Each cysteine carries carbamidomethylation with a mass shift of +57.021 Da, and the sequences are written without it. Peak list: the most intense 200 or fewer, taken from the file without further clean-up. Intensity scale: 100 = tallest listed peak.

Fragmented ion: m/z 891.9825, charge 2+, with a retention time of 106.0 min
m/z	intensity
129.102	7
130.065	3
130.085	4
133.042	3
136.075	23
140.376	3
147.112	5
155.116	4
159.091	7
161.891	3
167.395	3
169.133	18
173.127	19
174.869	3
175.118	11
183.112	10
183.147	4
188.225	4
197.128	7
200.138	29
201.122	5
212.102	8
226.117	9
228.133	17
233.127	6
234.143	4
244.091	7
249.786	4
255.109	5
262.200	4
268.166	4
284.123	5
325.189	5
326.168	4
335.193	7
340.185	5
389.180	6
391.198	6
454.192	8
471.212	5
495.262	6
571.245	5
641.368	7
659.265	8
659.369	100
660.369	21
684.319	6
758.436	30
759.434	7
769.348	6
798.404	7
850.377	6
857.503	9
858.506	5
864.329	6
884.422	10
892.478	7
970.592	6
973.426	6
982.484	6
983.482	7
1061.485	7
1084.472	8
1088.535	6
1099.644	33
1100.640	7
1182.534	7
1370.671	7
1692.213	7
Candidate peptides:
  NIDQNVELVVPNLTSK [99%]
PTMs: none | Molecular formula: C77H131N21O27 | Calculated mass: 1781.9523 Da | Intensity explained: 48% | Bonds covered: 10 of 15 | Protein: Uncharacterized protein (MEDL_67602, A0A8S3VHP3) | Organism: Mytilus edulis | Measured neutral mass: 1781.950 Da | Order not shown by the fragments: N1-I2, D3-Q4, N5-V6, P11-L13
Fragment ions: 129.10 is y1-H2O | 130.09 is y1-NH3 | 147.11 is y1 | 169.13 is int. VP-CO | 197.13 is int. VP | 200.14 is a2 | 212.10 is int. PN | 228.13 is b2 | 234.14 is y2 | 244.09 is int. DQ | 335.19 is y3 | 454.19 is b4-NH3 | 471.21 is b4 | 659.37 is y6 | 660.37 is y6 isotope | 684.32 is b6 | 758.44 is y7 | 759.43 is y7 isotope | 857.50 is y8 | 858.51 is y8 isotope | 970.59 is y9

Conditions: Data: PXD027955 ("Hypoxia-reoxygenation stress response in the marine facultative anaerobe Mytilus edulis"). Taxonomy: Mytilus edulis. Conditions of this sample: material: digestive gland mitochondria; extract: phosphoprotein enrichment; treatment: hypoxia-reoxygenation (10 min anoxia, 15 min reoxygenation). Digestion protease: trypsin. Note that the instrument was Q Exactive.